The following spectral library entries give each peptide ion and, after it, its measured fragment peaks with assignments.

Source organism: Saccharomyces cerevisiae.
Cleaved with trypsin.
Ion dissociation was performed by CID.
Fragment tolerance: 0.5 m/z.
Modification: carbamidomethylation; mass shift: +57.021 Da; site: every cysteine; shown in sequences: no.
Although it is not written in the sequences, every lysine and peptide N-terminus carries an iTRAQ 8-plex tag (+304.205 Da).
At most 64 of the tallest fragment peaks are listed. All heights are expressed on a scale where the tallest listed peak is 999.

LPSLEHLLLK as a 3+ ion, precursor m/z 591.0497
#1 230.13 23
#2 251.05 22
#3 388.14 28
#4 417.97 35
#5 422.05 17
#6 450.36 51
#7 451.23 436 "y1"
#8 452.07 27 "y1 iso1"
#9 459.95 21
#10 463.68 10
#11 464.35 85 "y5 2+"
#12 465.39 11
#13 477.51 82
#14 482.37 56 "b6-H2O 2+"
#15 490.51 52
#16 491.33 939 "b6 2+"
#17 492.69 21
#18 495.82 18
#19 496.46 14
#20 524.75 10
#21 533.70 85
#22 541.09 18
#23 547.68 999 "b7 2+"
#24 549.09 42
#25 551.90 11
#26 557.84 14
#27 560.06 13
#28 563.42 67
#29 564.29 493 "y2"
#30 565.47 15 "y2 iso1"
#31 571.27 22
#32 578.75 13
#33 579.74 39
#34 585.02 83
#35 603.29 19
#36 604.32 459 "b8 2+"
#37 605.15 34
#38 646.88 41
#39 652.22 27
#40 658.69 11
#41 660.14 38
#42 660.97 490 "b9 2+"
#43 662.59 12
#44 667.46 10
#45 672.61 19
#46 676.28 20
#47 677.29 438 "y3 or y9 2+"
#48 678.34 53
#49 687.29 13
#50 715.20 23 "b4"
#51 771.35 14
#52 790.46 106 "y4"
#53 805.58 28
#54 806.24 22
#55 807.11 15
#56 807.96 63
#57 808.94 52
#58 810.44 16
#59 821.26 14
#60 844.62 194 "b5"
#61 845.81 25 "b5 iso1"
#62 1024.79 15
#63 1026.71 18
Assignment confidence: 99%

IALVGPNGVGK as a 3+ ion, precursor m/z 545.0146
#1 323.15 19
#2 379.32 10
#3 380.08 40
#4 397.16 17
#5 408.12 11
#6 425.08 12
#7 429.52 49
#8 438.15 104 "y6 2+"
#9 450.65 17
#10 451.28 51 "y1"
#11 458.09 54
#12 466.77 171 "y7 2+"
#13 485.14 37 "b7 2+"
#14 490.17 21 "y2-H2O"
#15 505.16 10
#16 507.36 85 "y8-H2O 2+"
#17 508.27 608 "y2"
#18 509.34 83 "y2 iso1"
#19 513.81 308 "b8 2+"
#20 515.12 11
#21 516.23 29 "y8 2+"
#22 533.17 64
#23 534.28 11
#24 538.97 338 "p-H2O 3+"
#25 540.28 13
#26 549.37 64
#27 553.91 25
#28 554.80 115 "b9-H2O 2+ or b9-NH3 2+"
#29 562.38 31
#30 563.37 999 "b9 2+"
#31 591.88 117 "b10 2+"
#32 602.30 51 "b3"
#33 607.25 38 "y3"
#34 664.26 29 "y4"
#35 701.42 192 "b4"
#36 702.55 21 "b4 iso1"
#37 758.52 117 "b5"
#38 759.86 10
#39 1026.49 12
Assignment confidence: 99%

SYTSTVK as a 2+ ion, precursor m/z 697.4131
#1 230.11 65
#2 232.12 45
#3 305.04 56
#4 392.14 254 "b1"
#5 450.19 49
#6 451.31 862 "y1"
#7 527.20 83 "a2"
#8 537.13 72 "b2-H2O"
#9 545.32 34
#10 550.21 282 "y2"
#11 555.17 192 "b2"
#12 612.25 36
#13 622.27 131
#14 623.00 45
#15 631.40 81
#16 638.20 45 "b3-H2O"
#17 643.89 36
#18 649.23 67
#19 651.42 194 "y3"
#20 656.18 286 "b3"
#21 662.49 46
#22 665.33 168
#23 666.56 47
#24 668.63 43
#25 674.05 49
#26 675.29 290
#27 679.22 144
#28 680.18 82
#29 682.06 43
#30 685.86 49
#31 688.32 297 "p-H2O 2+"
#32 725.34 39 "b4-H2O"
#33 738.51 319 "y4"
#34 743.21 87 "b4"
#35 745.21 78
#36 803.34 43
#37 816.21 33
#38 826.46 125 "b5-H2O"
#39 839.46 373 "y5"
#40 844.34 250 "b5"
#41 915.43 63 "a6"
#42 925.42 305 "b6-H2O"
#43 943.52 566 "b6"
#44 961.54 51
#45 1002.66 392 "y6"
#46 1071.42 43
#47 1089.46 133
#48 1161.65 162
#49 1162.58 101
#50 1164.66 261
#51 1165.62 34
#52 1215.65 45
#53 1219.53 50
#54 1220.57 67
#55 1221.45 65
#56 1231.55 33
#57 1232.62 580
#58 1233.69 999
#59 1234.70 397
#60 1235.67 375
#61 1236.68 568
#62 1237.66 693
#63 1238.64 975
#64 1239.69 726
Assignment confidence: 99%

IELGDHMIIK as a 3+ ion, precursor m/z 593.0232
#1 216.98 23
#2 409.11 27
#3 418.26 26 "b1"
#4 444.63 101
#5 445.40 62
#6 450.26 44
#7 451.23 428 "y1"
#8 452.16 41 "y1 iso1"
#9 454.21 49
#10 471.24 291
#11 471.99 50
#12 472.72 24
#13 473.34 99 "y5 2+"
#14 476.10 41
#15 485.19 971 "b6 2+"
#16 513.02 25
#17 519.78 19
#18 527.82 28
#19 536.76 141
#20 541.86 46
#21 546.18 24
#22 547.26 55
#23 548.29 25
#24 550.04 28
#25 550.80 999 "b7 2+"
#26 552.04 36
#27 562.47 28
#28 563.26 44
#29 564.28 799 "y2"
#30 565.39 99 "y2 iso1"
#31 572.26 148
#32 574.19 32
#33 578.10 21
#34 579.14 20
#35 584.45 34
#36 587.08 151 "p-H2O 3+"
#37 598.90 20
#38 606.68 24
#39 607.28 599 "b8 2+"
#40 608.18 89
#41 609.02 22
#42 615.64 106 "y8 2+"
#43 654.99 30
#44 663.77 415 "b9 2+"
#45 667.95 20
#46 676.43 56
#47 677.38 491 "y3"
#48 717.61 21
#49 734.13 20
#50 734.77 21
#51 774.83 59
#52 808.60 391 "y4"
#53 809.85 26
#54 811.09 106
#55 811.99 56
#56 831.23 23
#57 832.25 197 "b5"
#58 833.35 54 "b5 iso1"
#59 889.33 59
#60 890.58 28
#61 969.38 24 "b6"
#62 1026.66 32
#63 1028.53 21
#64 1031.38 32
Assignment confidence: 99%